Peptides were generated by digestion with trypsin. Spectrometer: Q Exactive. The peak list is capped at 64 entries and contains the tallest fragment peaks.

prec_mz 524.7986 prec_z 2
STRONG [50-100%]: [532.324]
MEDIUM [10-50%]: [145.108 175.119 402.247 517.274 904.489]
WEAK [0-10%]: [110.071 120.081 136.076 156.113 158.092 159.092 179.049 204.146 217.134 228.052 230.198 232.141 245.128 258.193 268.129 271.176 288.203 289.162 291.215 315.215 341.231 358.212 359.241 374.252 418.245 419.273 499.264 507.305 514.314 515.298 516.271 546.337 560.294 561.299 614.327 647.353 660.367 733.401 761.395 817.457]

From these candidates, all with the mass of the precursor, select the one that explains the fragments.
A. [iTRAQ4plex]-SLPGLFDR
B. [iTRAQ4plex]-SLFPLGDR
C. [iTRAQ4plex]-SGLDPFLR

C, i.e. [iTRAQ4plex]-SGLDPFLR.

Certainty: 99%
Annotation: y4 (532.324); b4 (517.274); y1 (175.119); tag ion (145.108); b3 (402.247); a3 (374.252); y4-NH3 (515.298); y7 (817.457); int(PF) (245.128); y2-NH3 (271.176); b6 (761.395); b1 (232.141); immonium F (120.081); b2 (289.162); a1 (204.146); b5 (614.327); int(PF-CO) (217.134); y1-NH3 (158.092); int(PFL) (358.212); a6 (733.401); y3-NH3 (418.245); y2 (288.203); y4-H2O (514.314); b4-H2O (499.264); y5 (647.353)